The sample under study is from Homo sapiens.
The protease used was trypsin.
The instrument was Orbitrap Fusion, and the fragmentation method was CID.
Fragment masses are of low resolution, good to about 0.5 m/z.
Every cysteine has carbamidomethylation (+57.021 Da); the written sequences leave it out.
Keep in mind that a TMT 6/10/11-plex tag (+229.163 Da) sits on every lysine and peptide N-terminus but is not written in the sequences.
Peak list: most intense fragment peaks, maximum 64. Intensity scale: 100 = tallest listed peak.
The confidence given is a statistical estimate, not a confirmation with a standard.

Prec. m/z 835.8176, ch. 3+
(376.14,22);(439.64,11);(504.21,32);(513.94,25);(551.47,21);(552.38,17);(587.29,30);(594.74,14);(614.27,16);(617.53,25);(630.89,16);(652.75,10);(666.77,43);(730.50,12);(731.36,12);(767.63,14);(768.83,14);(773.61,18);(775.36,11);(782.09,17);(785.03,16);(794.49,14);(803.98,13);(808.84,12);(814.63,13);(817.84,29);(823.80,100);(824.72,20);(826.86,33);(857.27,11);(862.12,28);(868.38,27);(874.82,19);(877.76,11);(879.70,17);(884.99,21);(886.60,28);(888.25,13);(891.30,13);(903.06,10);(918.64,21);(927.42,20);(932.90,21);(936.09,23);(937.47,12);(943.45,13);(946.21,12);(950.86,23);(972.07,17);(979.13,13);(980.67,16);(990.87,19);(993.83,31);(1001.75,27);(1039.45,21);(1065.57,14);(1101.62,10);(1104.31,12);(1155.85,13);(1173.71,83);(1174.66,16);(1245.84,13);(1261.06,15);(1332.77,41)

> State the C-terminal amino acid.
K = lysine.

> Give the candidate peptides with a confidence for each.
- LSPFVLSAGSGSPSATSILQK, probability 99%

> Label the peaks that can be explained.
1173.71 y9
666.77 b12^2
1332.77 b12
504.21 y2
587.29 y9^2
886.60 b6
1001.75 b19^2
617.53 y3
376.14 y1
918.64 y6
773.61 b5
879.70 b17-18^2
1174.66 y9 iso1
630.89 y10^2
1065.57 b20^2
794.49 b15^2
1245.84 b11
731.36 y13^2
730.50 y4
1101.62 b9

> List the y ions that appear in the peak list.
y1, y2, y3, y4, y6, y9, y10 and y13.

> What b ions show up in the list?
b5, b6, b9, b11, b12, b15, b19 and b20.

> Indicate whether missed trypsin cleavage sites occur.
None were missed.